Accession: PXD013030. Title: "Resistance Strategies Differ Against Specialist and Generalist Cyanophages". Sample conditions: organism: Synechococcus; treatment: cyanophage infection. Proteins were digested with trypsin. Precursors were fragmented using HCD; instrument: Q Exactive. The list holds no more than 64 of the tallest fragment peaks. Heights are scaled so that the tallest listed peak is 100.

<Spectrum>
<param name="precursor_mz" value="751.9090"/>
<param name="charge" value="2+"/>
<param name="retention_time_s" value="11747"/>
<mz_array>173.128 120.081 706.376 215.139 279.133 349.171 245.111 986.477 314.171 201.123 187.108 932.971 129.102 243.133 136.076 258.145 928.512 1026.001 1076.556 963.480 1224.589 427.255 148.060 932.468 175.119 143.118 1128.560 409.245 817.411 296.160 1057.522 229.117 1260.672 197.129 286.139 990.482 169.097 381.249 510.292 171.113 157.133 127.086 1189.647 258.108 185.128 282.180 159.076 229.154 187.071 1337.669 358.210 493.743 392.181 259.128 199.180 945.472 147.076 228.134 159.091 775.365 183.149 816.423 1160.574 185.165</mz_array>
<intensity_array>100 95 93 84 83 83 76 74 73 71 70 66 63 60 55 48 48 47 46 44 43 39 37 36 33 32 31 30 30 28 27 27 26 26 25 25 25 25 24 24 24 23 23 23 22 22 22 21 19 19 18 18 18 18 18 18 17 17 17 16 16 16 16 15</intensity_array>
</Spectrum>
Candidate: ELALLEQPFIKDS, 0.99
Modified residues: none; Elemental formula: C69H111N15O22; Monoisotopic mass: 1501.8028 Da; Error: +0.4 ppm; Share of listed intensity explained: 33%; Cleavages seen: 6 of 12; Neutral mass: 1501.803 Da; Residues the ladder does not order: E1-L2, E6-Q7, P8-I10, K11-S13
Peak assignments: 120.081 [imm. F]; 706.376 [y6]; 215.139 [a2]; 349.171 [y3]; 314.171 [b3]; 243.133 [b2]; 1076.556 [y9]; 963.480 [y8]; 427.255 [b4]; 409.245 [b4-18]; 817.411 [y7-17]; 296.160 [b3-18]; 1260.672 [y11]; 1189.647 [y10]; 358.210 [PFI internal]; 945.472 [y8-18]; 816.423 [y7-18]